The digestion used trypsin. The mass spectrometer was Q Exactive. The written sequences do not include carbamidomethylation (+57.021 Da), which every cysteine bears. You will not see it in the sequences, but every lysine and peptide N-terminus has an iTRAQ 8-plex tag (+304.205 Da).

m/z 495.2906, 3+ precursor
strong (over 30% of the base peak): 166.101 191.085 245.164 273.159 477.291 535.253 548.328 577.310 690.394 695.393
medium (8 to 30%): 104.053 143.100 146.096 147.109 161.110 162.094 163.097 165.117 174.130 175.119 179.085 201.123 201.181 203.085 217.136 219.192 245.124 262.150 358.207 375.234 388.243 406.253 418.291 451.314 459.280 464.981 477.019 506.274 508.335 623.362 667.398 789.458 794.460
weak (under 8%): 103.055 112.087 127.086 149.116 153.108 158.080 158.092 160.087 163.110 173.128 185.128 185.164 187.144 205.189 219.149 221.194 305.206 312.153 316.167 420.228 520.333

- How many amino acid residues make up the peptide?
  Number of residues: 11.

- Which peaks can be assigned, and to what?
  175.119 y1 +R
262.150 y2 +S
375.234 y3 +L
506.274 y4 +M
577.310 y5 +A
690.394 y6 +L
789.458 y7 +V
406.253 b1 +T
477.291 b2 +A
548.328 b3 +A
695.393 b4 +F
794.460 b5 +V
158.092 y1-NH3
245.124 y2-NH3
358.207 y3-NH3
459.280 b2-H2O
520.333 a3
173.128 internal LS-CO
185.128 internal LA
201.123 internal LS
203.085 internal AM
316.167 internal LAM
104.053 imm(M)
112.087 imm(R-NH3)

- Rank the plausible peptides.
  1) TAAFVLAMLSR [99%]